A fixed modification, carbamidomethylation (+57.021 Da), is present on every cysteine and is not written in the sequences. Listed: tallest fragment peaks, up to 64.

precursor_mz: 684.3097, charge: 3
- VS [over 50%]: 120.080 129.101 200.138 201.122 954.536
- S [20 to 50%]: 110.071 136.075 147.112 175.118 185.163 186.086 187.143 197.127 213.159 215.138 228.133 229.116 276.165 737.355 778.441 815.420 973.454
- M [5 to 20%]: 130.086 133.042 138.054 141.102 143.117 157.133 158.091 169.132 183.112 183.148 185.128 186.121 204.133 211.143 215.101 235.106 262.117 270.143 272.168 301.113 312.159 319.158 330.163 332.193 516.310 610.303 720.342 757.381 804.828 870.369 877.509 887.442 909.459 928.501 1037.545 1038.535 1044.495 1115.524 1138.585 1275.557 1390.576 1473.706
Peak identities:
ion	m/z
imm F	120.080
y1-H2O+	129.101
y1-NH3+	130.086
imm C(cam)	133.042
imm Y	136.075
y1+	147.112
y2-H2O+	186.121
a2+	201.122
y2+	204.133
b2+	229.116
y3+	319.158
b3+	330.163
y6+	757.381
y14++	804.828
y8+	973.454
y9+	1044.495
y10+	1115.524
y11+	1275.557
y12+	1390.576
Candidate: DITLAM[+15.9949]DCAASEFYKDGK (99%)
Error: +2.4 ppm
Share of listed intensity explained: 37%
Order not fixed by the main ion series: D1-I2, A5-M6, S11-E12, F13-K15

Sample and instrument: Sample conditions: organism: human gut metagenome; material: feces (ex vivo cultured gut microbiota). Protein digestion was performed with trypsin. The measurements used Orbitrap Exploris 480 as the mass spectrometer and HCD for fragmentation.